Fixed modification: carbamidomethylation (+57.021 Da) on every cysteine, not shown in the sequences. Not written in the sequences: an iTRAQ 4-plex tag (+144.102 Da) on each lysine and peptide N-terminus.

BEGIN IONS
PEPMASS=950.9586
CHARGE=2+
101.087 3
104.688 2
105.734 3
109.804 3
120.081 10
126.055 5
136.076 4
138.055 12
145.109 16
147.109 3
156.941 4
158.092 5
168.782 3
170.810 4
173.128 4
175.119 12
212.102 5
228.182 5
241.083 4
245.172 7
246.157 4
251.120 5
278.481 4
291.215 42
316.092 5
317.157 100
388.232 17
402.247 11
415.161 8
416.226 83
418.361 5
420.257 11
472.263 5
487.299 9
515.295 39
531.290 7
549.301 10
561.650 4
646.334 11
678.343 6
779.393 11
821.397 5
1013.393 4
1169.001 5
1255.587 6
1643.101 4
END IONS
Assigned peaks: 120.08 imm(F); 145.11 intact tag; 291.22 y(1); 317.16 b(2); 388.23 a(3); 402.25 y(2)-H2O; 416.23 b(3); 420.26 y(2); 487.30 a(4); 515.30 b(4); 531.29 y(3)-H2O; 549.30 y(3); 646.33 b(5); 678.34 y(4); 779.39 y(5); 1255.59 y(9)
Likeliest peptide: GDVVMFEEATEEEK - confident, 99%
Modified residues: only the fixed ones
Molecular formula: C76[13C]6H129N17[15N]2O30S
Monoisotopic mass: 1899.9015 Da
Precursor mass error: +0.6 ppm
Explained intensity: 73%
Cleavages seen: 9 of 13
From protein: Carboxylesterase 5A (Ces5a, Q6AW46)
Residues: 469-482
Organism: Mus musculus

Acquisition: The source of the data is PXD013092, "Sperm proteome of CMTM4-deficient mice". The sample under study is from Mus musculus. Digested with trypsin. What were the spectra measured on? Q Exactive.